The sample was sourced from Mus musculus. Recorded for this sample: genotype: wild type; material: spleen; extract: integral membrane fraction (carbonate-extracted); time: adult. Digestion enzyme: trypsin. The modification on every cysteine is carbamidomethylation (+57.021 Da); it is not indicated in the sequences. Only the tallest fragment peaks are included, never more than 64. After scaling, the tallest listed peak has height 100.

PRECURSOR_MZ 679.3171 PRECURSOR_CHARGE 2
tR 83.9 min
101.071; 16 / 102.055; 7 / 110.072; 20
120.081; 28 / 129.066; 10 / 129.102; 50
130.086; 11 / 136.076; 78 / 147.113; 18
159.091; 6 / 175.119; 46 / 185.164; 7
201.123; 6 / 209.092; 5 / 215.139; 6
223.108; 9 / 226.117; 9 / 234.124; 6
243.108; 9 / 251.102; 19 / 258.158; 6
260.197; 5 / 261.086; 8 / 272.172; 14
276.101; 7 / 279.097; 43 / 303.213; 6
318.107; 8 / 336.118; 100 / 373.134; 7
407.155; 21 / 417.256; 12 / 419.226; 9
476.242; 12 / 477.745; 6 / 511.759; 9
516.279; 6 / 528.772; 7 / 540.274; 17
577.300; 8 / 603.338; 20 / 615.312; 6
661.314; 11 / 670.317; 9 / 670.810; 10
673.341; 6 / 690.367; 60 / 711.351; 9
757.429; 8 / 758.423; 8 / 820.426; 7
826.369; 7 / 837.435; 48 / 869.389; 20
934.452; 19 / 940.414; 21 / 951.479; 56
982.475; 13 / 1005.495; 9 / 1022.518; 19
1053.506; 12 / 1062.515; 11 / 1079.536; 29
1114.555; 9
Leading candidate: [+27.9949]-SYGANFSWNKR
Confidence: 0.80
Lower-ranked matches: S[+27.9949]YGANFSWNKR, probability 0.10
Neutral mass: 1356.620 Da
Peak assignments for the first candidate: 101.071 (int(GA-CO)), 120.081 (imm. F), 129.066 (int(GA)), 136.076 (imm. Y), 159.091 (imm. W), 175.119 (y1), 243.108 (int(GAN)), 251.102 (a2), 261.086 (b2-H2O), 279.097 (b2), 303.213 (y2), 318.107 (b3-H2O), 336.118 (b3), 407.155 (b4), 417.256 (y3), 419.226 (y6^2), 476.242 (y7^2), 511.759 (y8^2), 540.274 (y9^2), 603.338 (y4), 670.317 (prec-H2O^2), 670.810 (prec-NH3^2), 673.341 (y5-NH3), 690.367 (y5), 837.435 (y6), 934.452 (y7-NH3), 951.479 (y7), 1005.495 (y8-NH3), 1022.518 (y8), 1062.515 (y9-NH3), 1079.536 (y9)